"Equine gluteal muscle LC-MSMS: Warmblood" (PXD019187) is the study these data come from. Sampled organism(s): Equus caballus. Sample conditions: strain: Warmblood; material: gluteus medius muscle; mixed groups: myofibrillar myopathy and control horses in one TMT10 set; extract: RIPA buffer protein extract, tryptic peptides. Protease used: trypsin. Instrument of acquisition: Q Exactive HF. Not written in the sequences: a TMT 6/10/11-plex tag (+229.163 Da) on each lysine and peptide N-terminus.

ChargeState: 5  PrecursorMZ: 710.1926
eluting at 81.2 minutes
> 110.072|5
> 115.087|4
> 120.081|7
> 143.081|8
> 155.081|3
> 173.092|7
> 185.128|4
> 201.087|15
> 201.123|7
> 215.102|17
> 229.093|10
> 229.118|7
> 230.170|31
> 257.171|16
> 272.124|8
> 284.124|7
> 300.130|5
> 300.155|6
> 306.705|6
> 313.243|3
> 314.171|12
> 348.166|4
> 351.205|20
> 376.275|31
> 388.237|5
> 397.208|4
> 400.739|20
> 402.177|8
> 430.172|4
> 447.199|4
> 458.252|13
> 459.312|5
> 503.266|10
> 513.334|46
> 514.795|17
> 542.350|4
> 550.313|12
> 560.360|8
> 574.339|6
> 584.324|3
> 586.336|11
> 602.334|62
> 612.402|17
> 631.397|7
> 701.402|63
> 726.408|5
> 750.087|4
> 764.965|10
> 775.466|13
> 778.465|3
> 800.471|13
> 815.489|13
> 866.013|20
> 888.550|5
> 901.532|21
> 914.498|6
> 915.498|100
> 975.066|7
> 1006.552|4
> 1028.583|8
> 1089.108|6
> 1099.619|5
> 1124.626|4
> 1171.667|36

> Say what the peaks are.
915.498 b7 | 701.402 b5 | 602.334 b4 | 513.334 y2 | 1171.667 y8 | 230.170 tag ion | 376.275 y1 | 901.532 y12²⁺ | 866.013 y11²⁺ | 612.402 y3 | 215.102 internal VD | 257.171 y2²⁺ | 201.087 internal AE | 775.466 y4 | 815.489 y10²⁺ | 800.471 b6 | 314.171 internal VVD | 586.336 y8²⁺ | 503.266 b3 | 229.093 internal GGN | 764.965 y9²⁺ | 1028.583 b8 | 143.081 internal AA | 560.360 internal TTK | 272.124 internal AAE | 975.066 y13²⁺ | 631.397 internal ATTK | 284.124 internal PGE | 173.092 internal AT | 120.081 immonium F | 229.118 internal DL | 201.123 internal DL-CO | 574.339 a4 | 300.155 internal DLA | 306.705 y3²⁺ | 1089.108 y16²⁺ | 1099.619 b9 | 726.408 y16³⁺ | 888.550 y5 | 459.312 internal TK | 388.237 y4²⁺ | 110.072 immonium H | 300.130 internal AGGN | 115.087 internal AA-CO | 397.208 internal PGEL | 750.087 y17³⁺ | 185.128 internal LA | 542.350 internal TTK-H2O | 1124.626 y17²⁺ | 155.081 internal PG | 584.324 b4-H2O

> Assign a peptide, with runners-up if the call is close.
  EGSVVVDLAAEAGGNFATTKPGELYVHK (prob. 99%)